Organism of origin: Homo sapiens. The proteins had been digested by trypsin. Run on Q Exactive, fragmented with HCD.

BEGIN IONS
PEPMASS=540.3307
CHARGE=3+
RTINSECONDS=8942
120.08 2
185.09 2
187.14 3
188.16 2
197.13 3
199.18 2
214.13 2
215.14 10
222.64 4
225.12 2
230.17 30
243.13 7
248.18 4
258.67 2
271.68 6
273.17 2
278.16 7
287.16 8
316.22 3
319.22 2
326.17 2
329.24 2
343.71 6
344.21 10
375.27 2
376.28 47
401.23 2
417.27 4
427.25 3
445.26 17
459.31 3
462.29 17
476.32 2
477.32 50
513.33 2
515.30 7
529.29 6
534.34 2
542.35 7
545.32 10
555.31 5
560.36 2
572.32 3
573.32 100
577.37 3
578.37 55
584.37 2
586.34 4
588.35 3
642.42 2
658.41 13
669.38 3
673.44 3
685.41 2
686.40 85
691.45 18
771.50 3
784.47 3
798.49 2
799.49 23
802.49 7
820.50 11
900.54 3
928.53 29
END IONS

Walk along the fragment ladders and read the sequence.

The precursor is at m/z 540.3307, its charge is 3+, and its neutral mass is 1617.970 Da.

From the C-terminus, the y series, with water plus one proton (19.018) as its origin:
y1 376.28: +357.26 = K(+229.16)
y2 477.32: +101.04 = T
y3 578.37: +101.05 = T
y4 691.45: +113.08 = L/I
y5 820.50: +129.05 = E
What remains between the final y ion and the whole peptide (MH+)? 798.48 = a gap (residues unknown)

b-ion series, N-terminus onward, starting at 1.007 (a proton):
b1 344.21: +343.20 = N with the terminal +229.16
b2 445.26: +101.05 = T
b3 573.32: +128.06 = Q
b4 686.40: +113.08 = L/I
b5 799.49: +113.09 = L/I
b6 928.53: +129.04 = E

The peptide matched here is (+229.16)-NTQLLELTTK(+229.16); its mass is calculated as 1617.971 Da. The mass differences alone cannot distinguish L from I.

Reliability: 99%
Annotated peaks: [(376.28, "y1+"), (477.32, "y2+"), (578.37, "y3+"), (691.45, "y4+"), (820.50, "y5+"), (344.21, "b1+"), (445.26, "b2+"), (573.32, "b3+"), (686.40, "b4+"), (799.49, "b5+"), (928.53, "b6+"), (459.31, "y2-H2O+"), (560.36, "y3-H2O+"), (673.44, "y4-H2O+"), (802.49, "y5-H2O+"), (427.25, "b2-H2O+"), (555.31, "b3-H2O+"), (669.38, "b4-NH3+"), (316.22, "a1+"), (417.27, "a2+"), (545.32, "a3+"), (658.41, "a4+"), (771.50, "a5+"), (900.54, "a6+"), (187.14, "int(LT-CO)"), (197.13, "int(LT-H2O)"), (215.14, "int(LT)"), (225.12, "int(LE-H2O)"), (243.13, "int(LE)"), (230.17, "intact tag")]